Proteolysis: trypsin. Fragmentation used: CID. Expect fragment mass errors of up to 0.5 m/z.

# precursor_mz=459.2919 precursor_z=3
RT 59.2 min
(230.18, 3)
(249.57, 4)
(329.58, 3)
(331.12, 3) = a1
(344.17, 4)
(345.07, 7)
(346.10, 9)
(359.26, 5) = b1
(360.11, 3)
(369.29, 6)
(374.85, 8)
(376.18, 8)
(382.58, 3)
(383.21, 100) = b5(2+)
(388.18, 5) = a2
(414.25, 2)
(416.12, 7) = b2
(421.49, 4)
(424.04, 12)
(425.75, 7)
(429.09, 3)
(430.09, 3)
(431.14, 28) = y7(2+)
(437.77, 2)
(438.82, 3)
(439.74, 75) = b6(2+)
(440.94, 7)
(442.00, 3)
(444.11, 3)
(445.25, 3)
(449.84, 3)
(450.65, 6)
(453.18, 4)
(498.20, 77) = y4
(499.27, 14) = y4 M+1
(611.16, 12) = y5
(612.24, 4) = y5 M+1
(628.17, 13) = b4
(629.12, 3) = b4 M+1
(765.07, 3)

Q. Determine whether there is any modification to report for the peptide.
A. Yes, the following: a TMT 6/10/11-plex tag on the N-terminus.

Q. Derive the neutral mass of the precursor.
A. Applying (m/z − 1.00728) × 3 yields 1374.854 Da.

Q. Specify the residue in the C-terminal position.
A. Arginine (R)

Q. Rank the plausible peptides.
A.
1. [TMT6plex]-EGVLHIPIIR (prob. 99%)

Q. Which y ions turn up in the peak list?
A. y4, y5 and y7.

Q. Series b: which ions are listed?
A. b1, b2, b4, b5 and b6.